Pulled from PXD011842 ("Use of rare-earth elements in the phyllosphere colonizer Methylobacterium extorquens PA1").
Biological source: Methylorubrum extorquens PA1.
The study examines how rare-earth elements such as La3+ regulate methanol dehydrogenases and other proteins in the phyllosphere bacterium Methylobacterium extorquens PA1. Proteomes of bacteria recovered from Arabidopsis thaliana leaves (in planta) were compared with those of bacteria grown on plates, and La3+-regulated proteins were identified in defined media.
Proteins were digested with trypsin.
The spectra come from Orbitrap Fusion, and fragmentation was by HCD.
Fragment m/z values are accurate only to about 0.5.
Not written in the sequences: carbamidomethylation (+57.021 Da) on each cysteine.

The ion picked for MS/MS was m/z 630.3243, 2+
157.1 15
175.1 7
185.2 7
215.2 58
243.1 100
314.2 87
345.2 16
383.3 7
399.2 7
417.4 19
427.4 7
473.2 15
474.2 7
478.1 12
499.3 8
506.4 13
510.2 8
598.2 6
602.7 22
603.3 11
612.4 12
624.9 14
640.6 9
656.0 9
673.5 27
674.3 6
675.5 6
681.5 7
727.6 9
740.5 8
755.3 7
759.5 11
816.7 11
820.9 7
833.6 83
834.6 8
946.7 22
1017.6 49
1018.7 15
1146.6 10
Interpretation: IEAICAEQGLR
Assignment confidence: 0.99
Mods: only the fixed ones
Formula: C52H90N16O18S
Error: +0.1 ppm
Share of listed intensity explained: 78%
Bonds covered: 9 of 10
Neutral mass: 1258.634 Da
Fragment matches:
157.1 15 y1-H2O
175.1 7 y1
185.2 7 ?
215.2 58 a2
243.1 100 b2
314.2 87 b3
345.2 16 y3
383.3 7 ?
399.2 7 a4
417.4 19 y7++
427.4 7 b4
473.2 15 y4
474.2 7 ?
478.1 12 ?
499.3 8 ?
506.4 13 ?
510.2 8 ?
598.2 6 ?
602.7 22 y5
603.3 11 ?
612.4 12 ?
624.9 14 ?
640.6 9 b6-H2O
656.0 9 ?
673.5 27 y6
674.3 6 y6 iso1
675.5 6 ?
681.5 7 ?
727.6 9 ?
740.5 8 ?
755.3 7 ?
759.5 11 a7
816.7 11 ?
820.9 7 ?
833.6 83 y7
834.6 8 y7 iso1
946.7 22 y8
1017.6 49 y9
1018.7 15 y9 iso1
1146.6 10 y10